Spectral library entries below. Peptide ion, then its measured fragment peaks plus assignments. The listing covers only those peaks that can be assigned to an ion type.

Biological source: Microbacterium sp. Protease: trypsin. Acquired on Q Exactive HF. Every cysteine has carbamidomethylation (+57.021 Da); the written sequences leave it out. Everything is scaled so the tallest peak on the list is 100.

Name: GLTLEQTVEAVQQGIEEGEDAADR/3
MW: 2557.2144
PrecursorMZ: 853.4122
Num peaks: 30
186.087 5 int QG
187.071 5 int EG
187.143 6 int LT-CO
215.139 5 int LT
228.135 6 int VQ
243.134 5 int LE
254.149 25 b(3)-H2O+
257.124 19 int QQ
272.159 18 b(3)+
290.145 7 y(2)+
299.170 9 int AVQ
314.145 5 int QQG
361.183 8 y(3)+
367.231 8 b(4)-H2O+
432.219 35 y(4)+
547.245 21 y(5)+
733.315 63 y(7)+
824.444 15 b(8)-H2O+
862.349 44 y(8)+
971.502 8 b(9)+
973.390 13 y(9)-H2O+
991.397 100 y(9)+
1024.519 14 b(10)-H2O+
1042.536 8 b(10)+
1104.486 9 y(10)+
1123.603 6 b(11)-H2O+
1161.500 60 y(11)+
1272.530 18 y(12)-NH3+
1289.556 19 y(12)+
1417.625 6 y(13)+
Probability: 99%

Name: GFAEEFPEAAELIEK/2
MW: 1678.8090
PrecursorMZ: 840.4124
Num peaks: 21
120.081 36 Imm-F
173.092 5 int AE-CO
177.102 28 a(2)+
201.087 42 int AE
205.097 41 b(2)+
227.103 5 int PE
259.093 5 int EE
276.134 28 b(3)+
298.140 13 int PEA
330.130 15 int AEE
405.180 7 b(4)+
477.198 6 int FAEE
498.218 7 int PEAAE
502.325 7 y(4)+
534.226 5 b(5)+
611.301 23 int PEAAEL
631.375 5 y(5)+
773.441 5 y(7)+
999.533 100 y(9)+
1146.603 36 y(10)+
1275.647 14 y(11)+
Probability: 99%

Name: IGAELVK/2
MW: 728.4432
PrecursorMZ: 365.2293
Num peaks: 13
72.081 2 Imm-V
86.097 100 Imm-L/I
129.066 2 int GA
129.102 2 y(1)-H2O+
147.113 7 y(1)+
171.113 9 b(2)+
246.181 8 y(2)+
258.109 14 int GAE
314.171 2 int AEL
343.197 2 a(4)+
371.192 15 b(4)+
559.347 6 y(5)+
616.366 22 y(6)+
Probability: 99%

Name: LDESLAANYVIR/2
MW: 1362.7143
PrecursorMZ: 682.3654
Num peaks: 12
175.119 13 y(1)+
201.124 16 a(2)+
217.082 17 int ES
229.118 53 b(2)+
245.076 9 int DE
427.184 10 b(4)-H2O+
664.378 13 y(5)+
735.412 68 y(6)+
806.451 100 y(7)+
919.532 18 y(8)+
1006.567 36 y(9)+
1135.611 11 y(10)+
Probability: 99%